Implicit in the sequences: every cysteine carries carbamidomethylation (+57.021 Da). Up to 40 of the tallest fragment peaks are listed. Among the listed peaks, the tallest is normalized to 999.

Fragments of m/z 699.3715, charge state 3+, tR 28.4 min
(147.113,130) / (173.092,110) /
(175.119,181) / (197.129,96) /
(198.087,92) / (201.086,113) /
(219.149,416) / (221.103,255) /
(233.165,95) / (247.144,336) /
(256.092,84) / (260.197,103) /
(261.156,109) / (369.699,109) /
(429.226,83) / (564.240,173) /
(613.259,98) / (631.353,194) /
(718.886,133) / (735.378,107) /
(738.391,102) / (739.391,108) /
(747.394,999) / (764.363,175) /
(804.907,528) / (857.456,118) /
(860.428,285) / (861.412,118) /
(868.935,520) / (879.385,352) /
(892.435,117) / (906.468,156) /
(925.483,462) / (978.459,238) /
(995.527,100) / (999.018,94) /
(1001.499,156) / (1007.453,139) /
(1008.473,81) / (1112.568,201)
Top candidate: VFLQDGPARPASPEAGNTLR
Conf.: confident
Mods: none; Theoretical neutral mass: 2095.0811 Da; Matched intensity: 60%; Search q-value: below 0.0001; Source protein: Anaphase-promoting complex subunit 2 (ANAPC2, Q9UJX6); Residues: 303-322; Species: Homo sapiens; Precursor neutral mass: 2095.093 Da; Residues whose order the peaks leave open: P7-R9, P10-S12, P13-E14, A15-L19
Assignments:
m/z 175.12: y1
m/z 631.35: y6
m/z 857.46: y8
m/z 429.23: y8(2+)
m/z 1112.57: y11
m/z 718.89: y14(2+)
m/z 747.39: y15(2+)
m/z 804.91: y16(2+)
m/z 868.94: y17(2+)
m/z 925.48: y18(2+)
m/z 999.02: y19(2+)
m/z 247.14: b2
m/z 738.39: y15-H2O(2+)
m/z 860.43: y17-NH3(2+)
m/z 219.15: a2
m/z 173.09: EA-CO internal
m/z 201.09: EA internal

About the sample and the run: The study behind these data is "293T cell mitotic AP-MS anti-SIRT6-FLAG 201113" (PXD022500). The material is from Homo sapiens. Sample conditions: strain: HEK293T; material: cells; treatment: paclitaxel (mitotic arrest); time: mitosis; medium: DMEM with 10% fetal bovine serum; extract: anti-FLAG immunoprecipitation, in-gel digest. Proteolysis: trypsin. MS instrument: Q Exactive HF | fragmentation: HCD.